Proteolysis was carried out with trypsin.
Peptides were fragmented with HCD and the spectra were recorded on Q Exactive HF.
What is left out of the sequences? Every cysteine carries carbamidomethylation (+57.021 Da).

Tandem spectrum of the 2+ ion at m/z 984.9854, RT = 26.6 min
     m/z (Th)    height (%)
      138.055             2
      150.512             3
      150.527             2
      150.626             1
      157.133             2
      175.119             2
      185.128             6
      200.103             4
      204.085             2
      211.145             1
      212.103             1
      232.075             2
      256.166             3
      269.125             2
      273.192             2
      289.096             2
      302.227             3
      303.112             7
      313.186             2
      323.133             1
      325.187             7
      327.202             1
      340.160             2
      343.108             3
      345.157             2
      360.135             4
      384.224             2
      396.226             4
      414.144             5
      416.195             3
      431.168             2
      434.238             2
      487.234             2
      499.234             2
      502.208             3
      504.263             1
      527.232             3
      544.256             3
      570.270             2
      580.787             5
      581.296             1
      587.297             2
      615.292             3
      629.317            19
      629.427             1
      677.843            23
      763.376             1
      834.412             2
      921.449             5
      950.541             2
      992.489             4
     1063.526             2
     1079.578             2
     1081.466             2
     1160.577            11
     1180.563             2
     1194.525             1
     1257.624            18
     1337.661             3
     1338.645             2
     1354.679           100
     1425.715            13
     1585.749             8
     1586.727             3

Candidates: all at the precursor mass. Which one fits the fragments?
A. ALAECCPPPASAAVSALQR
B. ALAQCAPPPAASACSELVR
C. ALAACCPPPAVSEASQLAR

Candidate B, ALAQCAPPPAASACSELVR.

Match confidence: secure
Peak assignments: 157.133 = a2, 175.119 = y1, 185.128 = b2, 200.103 = int. AQ, 232.075 = int. CA, 256.166 = b3, 289.096 = int. QC, 313.186 = int. LAQ, 360.135 = int. AQC, 384.224 = b4, 431.168 = int. AQCA, 434.238 = int. PPPAA, 527.232 = b5-NH3, 544.256 = b5, 580.787 = y11++, 587.297 = a6, 615.292 = b6, 629.317 = y12++, 677.843 = y13++, 763.376 = y6, 834.412 = y7, 921.449 = y8, 992.489 = y9, 1063.526 = y10, 1160.577 = y11, 1257.624 = y12, 1337.661 = y13-NH3, 1354.679 = y13, 1425.715 = y14, 1585.749 = y15